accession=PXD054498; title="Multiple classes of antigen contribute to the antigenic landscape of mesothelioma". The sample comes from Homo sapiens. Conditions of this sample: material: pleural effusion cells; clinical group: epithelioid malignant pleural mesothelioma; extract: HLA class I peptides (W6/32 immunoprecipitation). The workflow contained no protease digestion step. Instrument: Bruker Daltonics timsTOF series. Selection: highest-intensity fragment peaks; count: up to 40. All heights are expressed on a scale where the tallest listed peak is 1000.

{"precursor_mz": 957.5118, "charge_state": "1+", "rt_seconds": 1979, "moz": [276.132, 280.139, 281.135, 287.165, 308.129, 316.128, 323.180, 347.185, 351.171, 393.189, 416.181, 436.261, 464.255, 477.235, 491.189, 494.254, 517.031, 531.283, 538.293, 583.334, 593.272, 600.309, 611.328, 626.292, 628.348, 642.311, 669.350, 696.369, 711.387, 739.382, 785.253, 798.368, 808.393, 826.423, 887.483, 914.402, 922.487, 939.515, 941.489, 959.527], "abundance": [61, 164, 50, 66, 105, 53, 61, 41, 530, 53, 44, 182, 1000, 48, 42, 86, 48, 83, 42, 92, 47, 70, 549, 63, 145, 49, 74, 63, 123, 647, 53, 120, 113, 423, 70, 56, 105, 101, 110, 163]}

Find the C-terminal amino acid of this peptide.
Leucine or isoleucine (L/I)

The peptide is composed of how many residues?
It contains 9 residues.

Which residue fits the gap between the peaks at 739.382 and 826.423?
The two peaks differ by 87.041; this matches serine (S), residue mass 87.032.

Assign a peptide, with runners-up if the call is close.
AHAAIFQSL [confident]

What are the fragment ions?
ion	m/z
int(FQ)	276.132
b3	280.139
a4	323.180
y3	347.185
b4	351.171
a5	436.261
b5	464.255
y4-NH3	477.235
y4	494.254
a6	583.334
b6	611.328
a7	711.387
b7	739.382
b8-H2O	808.393
b8	826.423
precursor-H2O	939.515

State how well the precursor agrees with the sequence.
The computed m/z is 957.5152; the error is therefore -3.6 ppm.

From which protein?
Kinase non-catalytic C-lobe domain-containing protein 1 (KNDC1, Q76NI1), residues 70 to 78.

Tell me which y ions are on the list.
y3 and y4.